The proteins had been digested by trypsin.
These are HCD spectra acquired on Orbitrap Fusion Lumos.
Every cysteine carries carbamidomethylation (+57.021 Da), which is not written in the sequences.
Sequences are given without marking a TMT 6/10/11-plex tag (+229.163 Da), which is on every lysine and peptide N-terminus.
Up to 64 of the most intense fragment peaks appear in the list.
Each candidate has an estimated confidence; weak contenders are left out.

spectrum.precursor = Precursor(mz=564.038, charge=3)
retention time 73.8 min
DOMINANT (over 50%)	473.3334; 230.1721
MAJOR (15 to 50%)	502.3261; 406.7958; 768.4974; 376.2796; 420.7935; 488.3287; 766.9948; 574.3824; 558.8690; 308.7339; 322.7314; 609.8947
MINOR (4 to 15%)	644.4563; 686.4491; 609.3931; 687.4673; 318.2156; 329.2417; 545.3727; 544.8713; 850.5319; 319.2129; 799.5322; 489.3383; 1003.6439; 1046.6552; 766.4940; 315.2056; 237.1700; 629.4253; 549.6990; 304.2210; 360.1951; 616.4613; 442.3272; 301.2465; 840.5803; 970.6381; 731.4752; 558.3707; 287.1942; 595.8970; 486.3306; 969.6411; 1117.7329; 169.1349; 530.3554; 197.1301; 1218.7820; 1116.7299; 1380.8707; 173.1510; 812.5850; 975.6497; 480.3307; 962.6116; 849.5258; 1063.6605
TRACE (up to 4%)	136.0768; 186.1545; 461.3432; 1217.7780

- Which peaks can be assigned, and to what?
  136.0768 is imm(Y), 169.1349 is internal PV-CO, 197.1301 is internal PV, 230.1721 is whole tag, 237.1700 is y2(2+), 287.1942 is b1, 322.7314 is b2(2+), 360.1951 is internal PVY, 376.2796 is y1, 420.7935 is b4(2+), 473.3334 is y2, 502.3261 is b5(2+), 558.8690 is b6(2+), 574.3824 is y3, 609.3931 is b7(2+), 609.8947 is b7(2+) M+1, 616.4613 is a2, 644.4563 is b2, 687.4673 is y4, 812.5850 is a4, 840.5803 is b4, 850.5319 is y5, 975.6497 is a5, 1003.6439 is b5, 1046.6552 is y7, 1116.7299 is b6, 1117.7329 is b6 M+1, 1217.7780 is b7, 1218.7820 is b7 M+1

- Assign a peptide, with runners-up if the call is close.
  GKPVYLTPK [0.99]

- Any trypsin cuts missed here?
  None were missed.

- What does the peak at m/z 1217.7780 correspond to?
  You are looking at b7 at m/z 1217.7780, which corresponds to the first 7 residues (GKPVYLT), charge 1+.

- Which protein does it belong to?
  Stage 0 sporulation protein A homolog (Dhaf_1285, B8G223), residues 156 to 164.

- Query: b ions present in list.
  b1, b2, b4, b5, b6 and b7.